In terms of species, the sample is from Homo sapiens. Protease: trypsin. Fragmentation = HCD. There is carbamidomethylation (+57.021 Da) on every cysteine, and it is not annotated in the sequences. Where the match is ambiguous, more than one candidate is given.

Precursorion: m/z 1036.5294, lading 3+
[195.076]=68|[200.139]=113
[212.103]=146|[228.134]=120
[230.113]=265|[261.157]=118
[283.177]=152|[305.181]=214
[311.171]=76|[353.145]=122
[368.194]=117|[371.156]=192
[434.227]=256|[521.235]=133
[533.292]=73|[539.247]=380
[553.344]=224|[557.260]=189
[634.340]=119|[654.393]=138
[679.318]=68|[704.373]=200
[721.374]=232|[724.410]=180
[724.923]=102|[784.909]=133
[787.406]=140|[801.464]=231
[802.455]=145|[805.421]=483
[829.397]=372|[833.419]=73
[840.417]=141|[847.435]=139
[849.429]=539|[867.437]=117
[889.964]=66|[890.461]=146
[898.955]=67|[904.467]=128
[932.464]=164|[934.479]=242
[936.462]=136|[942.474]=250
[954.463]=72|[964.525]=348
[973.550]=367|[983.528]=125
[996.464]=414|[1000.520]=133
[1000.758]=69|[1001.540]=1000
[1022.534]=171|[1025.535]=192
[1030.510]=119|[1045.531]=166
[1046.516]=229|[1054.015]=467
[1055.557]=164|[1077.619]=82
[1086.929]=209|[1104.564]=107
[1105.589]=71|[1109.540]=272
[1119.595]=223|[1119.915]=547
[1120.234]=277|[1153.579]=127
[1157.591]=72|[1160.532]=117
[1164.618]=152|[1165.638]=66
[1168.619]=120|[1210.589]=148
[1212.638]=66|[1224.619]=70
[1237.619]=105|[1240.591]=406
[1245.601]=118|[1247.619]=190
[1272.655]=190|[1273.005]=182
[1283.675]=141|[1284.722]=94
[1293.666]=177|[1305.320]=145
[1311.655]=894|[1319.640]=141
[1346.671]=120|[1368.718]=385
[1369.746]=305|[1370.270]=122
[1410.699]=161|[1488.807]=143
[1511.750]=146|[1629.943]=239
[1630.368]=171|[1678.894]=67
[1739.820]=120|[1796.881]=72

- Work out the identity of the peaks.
  - 1001.540: b9
- 849.429: y8
- 805.421: b7
- 1054.015: y21^2+
- 996.464: y9
- 1240.591: y11
- 1368.718: b14
- 973.550: a9
- 1109.540: y10
- 434.227: y4
- 934.479: b19^2+
- 721.374: y7
- 305.181: y3
- 704.373: b6
- 932.464: y9-CH4SO
- 1410.699: y13
- 890.461: b18-NH3^2+
- 1511.750: y14
- 212.103: PGG internal
- 787.406: b7-H2O
- 983.528: b9-H2O
- 1739.820: y16
- 1030.510: parent-H2O^3+
- 634.340: y6
- 368.194: PGGVG internal
- 200.139: y2-H2O
- 1237.619: b24^2+
- 311.171: VPGG internal
- 533.292: y5
- 1796.881: y17
- 889.964: b18-H2O^2+
- 1212.638: b12

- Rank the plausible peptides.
  ERASFITPVPGGVGPMTVAMLM(+15.99)QSTVESAK [99%]

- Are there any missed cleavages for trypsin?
  1, on the C-terminal side of R2.

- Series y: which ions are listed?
  y3, y4, y5, y6, y7, y8, y9, y10, y11, y13, y14, y16, y17 and y21.